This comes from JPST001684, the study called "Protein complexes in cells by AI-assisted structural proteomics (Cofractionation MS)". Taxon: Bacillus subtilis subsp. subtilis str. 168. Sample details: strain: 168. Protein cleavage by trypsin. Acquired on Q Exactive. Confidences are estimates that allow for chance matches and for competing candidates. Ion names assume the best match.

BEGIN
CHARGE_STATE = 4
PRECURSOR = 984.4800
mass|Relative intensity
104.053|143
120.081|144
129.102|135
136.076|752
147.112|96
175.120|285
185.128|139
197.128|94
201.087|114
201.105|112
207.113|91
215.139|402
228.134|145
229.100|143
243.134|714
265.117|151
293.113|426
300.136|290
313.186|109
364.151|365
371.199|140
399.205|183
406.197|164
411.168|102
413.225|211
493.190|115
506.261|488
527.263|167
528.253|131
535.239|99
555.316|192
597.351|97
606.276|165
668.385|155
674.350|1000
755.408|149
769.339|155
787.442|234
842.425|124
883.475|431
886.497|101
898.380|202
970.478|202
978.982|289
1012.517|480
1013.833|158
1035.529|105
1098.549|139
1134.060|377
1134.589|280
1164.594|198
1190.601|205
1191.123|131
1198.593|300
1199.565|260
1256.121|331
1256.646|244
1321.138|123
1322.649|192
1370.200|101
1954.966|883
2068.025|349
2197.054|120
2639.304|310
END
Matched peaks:
m/z 175.12: y1
m/z 413.23: y3
m/z 207.11: y3^2
m/z 597.35: y5
m/z 668.39: y6
m/z 755.41: y7
m/z 883.48: y9
m/z 1012.52: y10
m/z 1198.59: y11
m/z 1954.97: y18
m/z 2068.03: y19
m/z 1098.55: y20^2
m/z 1134.06: y21^2
m/z 1190.60: y22^2
m/z 1256.12: y23^2
m/z 2639.30: y24
m/z 243.13: b2
m/z 406.20: b3
m/z 535.24: b4
m/z 606.28: b5
m/z 769.34: b6
m/z 898.38: b7
m/z 215.14: a2
m/z 185.13: int. LA
m/z 201.09: int. EA
m/z 201.11: int. PM-CO
m/z 228.13: int. VQ
m/z 229.10: int. PM
m/z 265.12: int. EY-CO
m/z 293.11: int. EY
m/z 300.14: int. PMA
m/z 313.19: int. LAQ
m/z 364.15: int. YEA
m/z 399.21: int. PMAV
m/z 493.19: int. EYEA
m/z 527.26: int. PMAVQ
m/z 104.05: immonium M
m/z 136.08: immonium Y
ID: LEYEAYEPMAVQMLAQIGAEIEEKWEGASAAITHR (confidence 99%)
Modified residues: none
Elemental formula: C174H268N44O56S2
Error: -0.2 ppm
Order taken from the database: L1-E2, P8-V11, G18-K24, G27-A28, A31-I32, T33-H34